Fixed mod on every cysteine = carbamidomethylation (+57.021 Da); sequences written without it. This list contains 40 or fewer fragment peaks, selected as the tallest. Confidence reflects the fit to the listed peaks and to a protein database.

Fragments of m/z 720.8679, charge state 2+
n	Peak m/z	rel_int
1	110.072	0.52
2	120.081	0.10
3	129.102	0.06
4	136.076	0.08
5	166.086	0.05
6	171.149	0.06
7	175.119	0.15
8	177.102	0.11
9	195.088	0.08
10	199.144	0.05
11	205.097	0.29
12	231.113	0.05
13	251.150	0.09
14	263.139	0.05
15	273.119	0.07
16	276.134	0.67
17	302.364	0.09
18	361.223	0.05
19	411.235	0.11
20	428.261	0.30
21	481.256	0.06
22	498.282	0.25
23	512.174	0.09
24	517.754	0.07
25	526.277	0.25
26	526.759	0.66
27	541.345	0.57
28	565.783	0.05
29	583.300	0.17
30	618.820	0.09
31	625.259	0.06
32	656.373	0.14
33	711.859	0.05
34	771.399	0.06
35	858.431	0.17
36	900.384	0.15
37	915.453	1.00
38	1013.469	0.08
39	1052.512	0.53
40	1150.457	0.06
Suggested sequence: GFALHGSDDIPGVR [0.99]
Explained intensity: 88% | Bonds covered: 10 of 13 | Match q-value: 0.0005 | Precursor neutral mass: 1439.721 Da | Order taken from the database: G1-F2, P11-V13
Interpreted peaks:
- immonium H, 110.07
- immonium F, 120.08
- y1, 175.12
- a2, 177.10
- internal-HG, 195.09
- b2, 205.10
- internal-LH, 251.15
- b3, 276.13
- y4-NH3, 411.24
- y4, 428.26
- a5, 498.28
- y10-H2O(2+), 517.75
- b5, 526.28
- y10(2+), 526.76
- y5, 541.35
- b6, 583.30
- y12(2+), 618.82
- y6, 656.37
- precursor-H2O(2+), 711.86
- y7, 771.40
- y8, 858.43
- b9, 900.38
- y9, 915.45
- b10, 1013.47
- y10, 1052.51

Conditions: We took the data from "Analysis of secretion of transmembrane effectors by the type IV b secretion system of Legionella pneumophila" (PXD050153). This one is from Legionella pneumophila. Protein cleavage by trypsin. Run on Q Exactive, fragmented with HCD.